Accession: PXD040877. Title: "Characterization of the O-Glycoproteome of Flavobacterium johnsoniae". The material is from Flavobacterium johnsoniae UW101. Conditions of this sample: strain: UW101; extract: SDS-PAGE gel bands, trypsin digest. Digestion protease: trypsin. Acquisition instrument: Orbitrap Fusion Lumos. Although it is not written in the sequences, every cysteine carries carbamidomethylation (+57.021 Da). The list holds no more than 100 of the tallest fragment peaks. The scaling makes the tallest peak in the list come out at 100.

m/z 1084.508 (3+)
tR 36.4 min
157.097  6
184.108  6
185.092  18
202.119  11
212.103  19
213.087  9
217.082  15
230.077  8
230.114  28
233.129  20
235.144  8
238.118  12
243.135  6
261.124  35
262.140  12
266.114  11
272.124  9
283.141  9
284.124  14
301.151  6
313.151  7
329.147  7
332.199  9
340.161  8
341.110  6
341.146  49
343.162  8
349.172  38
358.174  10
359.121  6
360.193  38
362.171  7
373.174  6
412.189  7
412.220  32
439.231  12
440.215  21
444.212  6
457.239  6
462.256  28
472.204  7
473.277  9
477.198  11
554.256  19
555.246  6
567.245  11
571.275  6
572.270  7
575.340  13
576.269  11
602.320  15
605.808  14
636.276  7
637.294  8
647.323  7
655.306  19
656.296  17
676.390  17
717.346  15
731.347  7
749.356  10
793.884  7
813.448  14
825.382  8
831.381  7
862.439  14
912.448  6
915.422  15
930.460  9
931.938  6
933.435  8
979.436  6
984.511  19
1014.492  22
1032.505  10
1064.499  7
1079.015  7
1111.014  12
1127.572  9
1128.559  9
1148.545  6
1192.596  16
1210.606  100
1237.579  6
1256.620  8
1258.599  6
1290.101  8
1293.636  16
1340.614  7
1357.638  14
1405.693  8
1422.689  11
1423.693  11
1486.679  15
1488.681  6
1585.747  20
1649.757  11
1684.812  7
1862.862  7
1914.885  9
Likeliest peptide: QTAGVDTPYVLEDNVYEM[Oxidation]PEGNHTIISDK, probability 0.99
PTMs: oxidation on M18
Molecular formula: C140H215N35O52S
Calculated mass: 3250.4976 Da
Intensity explained: 77%
Bond coverage: 20 of 28
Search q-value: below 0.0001
Measured neutral mass: 3250.502 Da
Ion assignments: 262.140 [y2]; 349.172 [y3]; 462.256 [y4]; 575.340 [y5]; 676.390 [y6]; 813.448 [y7]; 984.511 [y9]; 1210.606 [y11]; 605.808 [y11++]; 1357.638 [y12]; 1486.679 [y13]; 1649.757 [y14]; 825.382 [y14++]; 1862.862 [y16]; 931.938 [y16++]; 1290.101 [y22++]; 1340.614 [y23++]; 230.114 [b2]; 301.151 [b3]; 358.174 [b4]; 457.239 [b5]; 572.270 [b6]; 933.435 [b9]; 1032.505 [b10]; 1192.596 [y11-H2O]; 1293.636 [y12-CH4SO]; 1422.689 [y13-CH4SO]; 1684.812 [y15-CH4SO]; 212.103 [b2-H2O]; 213.087 [b2-NH3]; 283.141 [b3-H2O]; 284.124 [b3-NH3]; 340.161 [b4-H2O]; 341.146 [b4-NH3]; 439.231 [b5-H2O]; 440.215 [b5-NH3]; 554.256 [b6-H2O]; 555.246 [b6-NH3]; 655.306 [b7-H2O]; 656.296 [b7-NH3]; 915.422 [b9-H2O]; 1014.492 [b10-H2O]; 1127.572 [b11-H2O]; 1128.559 [b11-NH3]; 1256.620 [b12-H2O]; 1585.747 [b15-NH3]; 202.119 [a2]; 157.097 [internal-GV]; 217.082 [internal-DT]; 230.077 [internal-DN]; 233.129 [internal-PY-CO]; 243.135 [internal-LE]; 261.124 [internal-PY]; 272.124 [internal-GVD]; 329.147 [internal-DNV]; 341.110 [internal-EDN-H2O]; 343.162 [internal-AGVD]; 359.121 [internal-EDN]; 360.193 [internal-PYV]; 362.171 [internal-TPY]; 373.174 [internal-GVDT]; 472.204 [internal-LEDN]; 473.277 [internal-PYVL]; 477.198 [internal-DTPY]; 602.320 [internal-PYVLE]; 636.276 [internal-PEGNHT]; 717.346 [internal-PYVLED]; 1423.693 [y13-CH4SO isotope]